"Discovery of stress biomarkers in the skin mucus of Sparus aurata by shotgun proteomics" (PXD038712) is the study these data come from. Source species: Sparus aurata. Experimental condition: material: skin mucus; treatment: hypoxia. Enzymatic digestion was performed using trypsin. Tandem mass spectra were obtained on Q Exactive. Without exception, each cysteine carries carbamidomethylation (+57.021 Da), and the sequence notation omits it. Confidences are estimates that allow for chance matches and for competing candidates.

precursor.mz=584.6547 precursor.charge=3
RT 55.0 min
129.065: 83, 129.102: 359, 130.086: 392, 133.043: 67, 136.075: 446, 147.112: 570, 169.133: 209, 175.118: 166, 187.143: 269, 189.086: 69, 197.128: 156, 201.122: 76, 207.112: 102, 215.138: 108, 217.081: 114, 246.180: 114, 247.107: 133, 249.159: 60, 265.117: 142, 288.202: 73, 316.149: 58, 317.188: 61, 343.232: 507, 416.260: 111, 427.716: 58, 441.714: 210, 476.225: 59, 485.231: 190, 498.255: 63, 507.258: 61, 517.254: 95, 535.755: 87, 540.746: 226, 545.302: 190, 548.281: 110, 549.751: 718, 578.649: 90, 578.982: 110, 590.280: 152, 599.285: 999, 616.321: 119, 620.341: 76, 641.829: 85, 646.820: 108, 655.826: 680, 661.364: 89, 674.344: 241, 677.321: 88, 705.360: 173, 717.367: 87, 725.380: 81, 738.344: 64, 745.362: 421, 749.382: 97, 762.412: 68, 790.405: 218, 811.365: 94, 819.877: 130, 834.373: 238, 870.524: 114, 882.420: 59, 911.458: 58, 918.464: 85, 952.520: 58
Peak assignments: 147.112 [y1 +K], 246.180 [y2 +V], 343.232 [y3 +P], 870.524 [y8], 517.254 [b4], 616.321 [b5 +V], 745.362 [b6 +E], 882.420 [b7 +H], 441.714 [b7 2+], 485.231 [b8 2+ +S], 549.751 [b9 2+ +E], 599.285 [b10 2+ +V], 655.826 [b11 2+ +L], 705.360 [b12 2+ +V], 129.102 [y1-H2O], 130.086 [y1-NH3], 476.225 [b8-H2O 2+], 540.746 [b9-H2O 2+], 590.280 [b10-H2O 2+], 646.820 [b11-H2O 2+], 717.367 [a6], 578.649 [parent-H2O 3+], 169.133 [int VP-CO], 189.086 [int SE-CO], 197.128 [int VP], 217.081 [int SE], 316.149 [int SEV], 133.043 [immonium C(cam)], 578.982 [parent-H2O 3+ isotope]
Sequences that fit: {"RTCVVEHSEVLVPVK": "near certain"}
PTMs: only the fixed ones
Calculated monoisotopic mass: 1750.9400 Da
Precursor error: +1.3 ppm
Protein: Ig-like domain-containing protein (A0A671USN8)
Residues: 432-446
Residues the ladder does not order: R1-V4
Likely also present: IYRDLEQCEEQIR/3 at m/z 584.62, with 175.118 [y1], 288.202 [y2], 416.260 [y3], 545.302 [y4], 548.281 [b4], 661.364 [b5], 674.344 [y5], 790.405 [b6], 834.373 [y6], 918.464 [b7]